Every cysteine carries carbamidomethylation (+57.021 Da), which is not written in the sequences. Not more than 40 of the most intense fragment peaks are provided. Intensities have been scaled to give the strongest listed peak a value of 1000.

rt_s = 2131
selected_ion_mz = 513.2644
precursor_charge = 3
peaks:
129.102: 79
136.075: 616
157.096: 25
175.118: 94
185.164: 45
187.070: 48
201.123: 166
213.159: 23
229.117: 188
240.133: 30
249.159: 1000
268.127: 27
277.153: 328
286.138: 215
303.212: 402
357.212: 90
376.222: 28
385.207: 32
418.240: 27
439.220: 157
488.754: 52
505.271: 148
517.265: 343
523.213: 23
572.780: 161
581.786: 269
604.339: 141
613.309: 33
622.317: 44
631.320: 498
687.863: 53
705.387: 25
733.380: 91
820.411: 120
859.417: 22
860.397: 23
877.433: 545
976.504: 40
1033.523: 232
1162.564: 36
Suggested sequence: YIVEGVGSEVSDKR, confident
Chemical formula: C66H108N18O24 | Precursor error: -4.6 ppm | Matched intensity: 94% | Source protein: Lymphotactin (XCL1, P47992) | Protein positions: 17-30 | Measured neutral mass: 1536.771 Da
Peak identities:
129.102 internal GV-CO
136.075 imm. Y
157.096 internal GV
175.118 y1
185.164 internal IV-CO
187.070 internal EG
201.123 internal VE-CO
213.159 internal IV
229.117 internal VE
249.159 a2
268.127 internal VEG-H2O
277.153 b2
286.138 internal VEG
303.212 y2
376.222 b3
385.207 internal VEGV
418.240 y3
439.220 y8^2
488.754 y9^2
517.265 y10^2
572.780 y11-H2O^2
581.786 y11^2
604.339 y5
622.317 y12-H2O^2
631.320 y12^2
687.863 y13^2
733.380 y6
820.411 y7
859.417 y8-H2O
877.433 y8
976.504 y9
1033.523 b10
1162.564 y11

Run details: Taxonomy: Homo sapiens. Fragmentation was carried out by HCD.